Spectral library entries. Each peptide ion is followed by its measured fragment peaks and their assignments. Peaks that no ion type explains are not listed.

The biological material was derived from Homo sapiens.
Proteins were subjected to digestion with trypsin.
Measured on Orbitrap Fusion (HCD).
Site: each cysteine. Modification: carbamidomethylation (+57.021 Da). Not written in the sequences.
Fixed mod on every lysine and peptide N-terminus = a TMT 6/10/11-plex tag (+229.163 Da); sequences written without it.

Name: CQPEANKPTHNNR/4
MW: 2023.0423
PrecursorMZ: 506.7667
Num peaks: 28
157.110 54 y1-18
171.111 55 internal-PT-28
175.119 186 y1
199.107 95 internal-PT
227.103 110 internal-PE
230.170 999 cleaved tag
270.637 107 y4^2+
272.141 59 y2-17
362.206 76 a1
369.684 63 y6^2+
386.184 62 y3-17
390.200 448 b1
403.202 182 y3
490.265 180 a2
501.231 70 b2-17
518.259 899 b2
540.266 180 y4
543.348 119 internal-ANK
548.306 70 y7^2+
605.336 130 y8^2+
640.851 365 y9^2+
643.848 98 b7^2+
696.372 75 y10-18^2+
705.373 128 y10^2+
721.339 77 y6-17
727.333 85 b4-17
738.366 539 y6
744.350 74 b4
Chance of being right: 99%

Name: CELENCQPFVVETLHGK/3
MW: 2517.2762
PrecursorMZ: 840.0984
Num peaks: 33
120.080 81 Imm-F
133.043 222 Imm-C(cam)
217.133 332 internal-PF-28
229.118 63 internal-VE
230.170 505 cleaved tag
245.128 396 internal-PF
275.081 88 internal-NC
285.681 352 y3^2+
289.096 107 internal-CQ
376.275 219 y1
390.201 92 b1
403.137 54 internal-NCQ
433.296 999 y2
519.241 371 b2
570.355 833 y3
632.326 469 b3
683.440 227 y4
733.374 62 a4
761.369 675 b4
784.487 233 y5
875.412 512 b5
895.526 80 y6-18
913.530 267 y6
1007.448 147 a6
1012.598 306 y7
1035.442 292 b6
1111.665 105 y8
1135.505 148 a7
1146.475 64 b7-17
1163.500 673 b7
1355.788 139 y10
1407.625 88 b9
1506.694 63 b10
Chance of being right: 99%

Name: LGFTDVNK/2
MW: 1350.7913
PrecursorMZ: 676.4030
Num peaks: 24
120.081 18 Imm-F
230.170 999 cleaved tag
315.258 185 a1
343.254 208 b1
376.275 163 y1
400.275 137 b2
421.170 14 internal-GFTD
473.292 31 y2-17
490.317 164 y2
519.350 80 a3
547.345 112 b3
589.386 259 y3
620.399 31 a4
648.390 49 b4
667.397 32 precursor-18^2+
704.410 78 y4
745.407 17 b5-18
763.417 387 b5
805.461 108 y5
862.482 78 b6
948.536 15 a7
952.527 51 y6
976.531 67 b7
1009.551 219 y7
Chance of being right: 99%

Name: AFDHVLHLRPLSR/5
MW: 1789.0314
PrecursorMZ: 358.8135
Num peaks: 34
120.080 999 Imm-F
158.091 74 y1-17
175.119 246 y1
209.139 146 internal-HV-28
223.155 59 internal-LH-28
225.099 56 internal-DH-28
230.169 988 cleaved tag
237.134 88 internal-HV
251.150 131 internal-LH
253.094 207 internal-DH
262.149 190 y2
273.211 253 a1
293.515 180 y7^3+
301.207 624 b1
314.699 125 y5^2+
341.679 97 b4-18^2+
350.683 350 b4^2+
371.239 758 y6^2+
375.233 54 y3
400.219 73 b5^2+
409.918 139 y10^3+
431.256 98 y7-17^2+
439.766 385 y7^2+
448.273 179 b2
456.759 60 b6^2+
472.287 431 y4
487.306 85 y8-18^2+
496.310 406 y8^2+
545.847 298 y9^2+
563.299 581 b3
611.366 62 y5-17
682.347 65 b4-18
700.362 135 b4
724.447 143 y6-17
Chance of being right: 99%

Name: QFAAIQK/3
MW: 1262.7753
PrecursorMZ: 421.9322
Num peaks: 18
120.080 369 Imm-F
230.170 473 cleaved tag
244.157 136 y2-17^2+
330.230 88 a1
358.228 579 b1
376.275 820 y1
477.302 148 a2
486.322 102 y2-18
487.306 412 y2-17
504.334 915 y2
505.291 668 b2
548.336 146 a3
576.332 999 b3
617.414 145 y3
619.374 145 a4
647.370 750 b4
688.457 33 y4
760.451 17 b5
Chance of being right: 99%